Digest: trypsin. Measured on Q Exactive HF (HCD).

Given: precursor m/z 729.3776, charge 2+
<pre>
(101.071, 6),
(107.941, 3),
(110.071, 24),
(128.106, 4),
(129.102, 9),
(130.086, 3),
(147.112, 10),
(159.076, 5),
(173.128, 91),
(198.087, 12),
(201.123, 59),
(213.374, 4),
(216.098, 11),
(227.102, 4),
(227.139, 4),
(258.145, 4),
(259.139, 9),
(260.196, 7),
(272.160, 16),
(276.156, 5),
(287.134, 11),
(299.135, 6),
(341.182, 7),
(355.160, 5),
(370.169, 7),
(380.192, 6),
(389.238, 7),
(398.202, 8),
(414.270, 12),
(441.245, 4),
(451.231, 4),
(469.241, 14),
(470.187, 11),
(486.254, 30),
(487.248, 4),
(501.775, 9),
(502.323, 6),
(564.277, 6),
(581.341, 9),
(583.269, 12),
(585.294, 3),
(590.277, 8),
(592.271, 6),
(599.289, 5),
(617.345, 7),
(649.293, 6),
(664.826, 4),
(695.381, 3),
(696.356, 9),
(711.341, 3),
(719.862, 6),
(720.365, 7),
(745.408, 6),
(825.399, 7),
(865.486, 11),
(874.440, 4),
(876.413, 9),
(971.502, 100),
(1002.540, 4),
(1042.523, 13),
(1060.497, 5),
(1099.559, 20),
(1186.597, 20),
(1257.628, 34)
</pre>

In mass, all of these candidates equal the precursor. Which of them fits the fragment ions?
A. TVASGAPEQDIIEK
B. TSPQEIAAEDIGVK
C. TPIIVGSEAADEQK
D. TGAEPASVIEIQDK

It's A: TVASGAPEQDIIEK. Series b and y, matched ions: 14 for A, 1 for B, 2 for C and 5 for D.

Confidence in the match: near certain
Ion assignments:
971.502: y8
173.128: a2
201.123: b2
1257.628: y12
486.254: y8++
1186.597: y11
1099.559: y10
272.160: b3
469.241: b6-H2O
583.269: internal PEQDI
198.087: internal ASG-H2O
470.187: internal PEQD
216.098: internal ASG
287.134: internal ASGA
147.112: y1
696.356: internal PEQDII
129.102: y1-H2O
398.202: b5-H2O
389.238: y3
341.182: b4-H2O
720.365: p-H2O++
617.345: y5
745.408: y6
101.071: imm. Q
502.323: y4
355.160: internal PEQ
159.076: internal AS
276.156: y2
258.145: y2-H2O
487.248: b6
227.102: internal PE
130.086: y1-NH3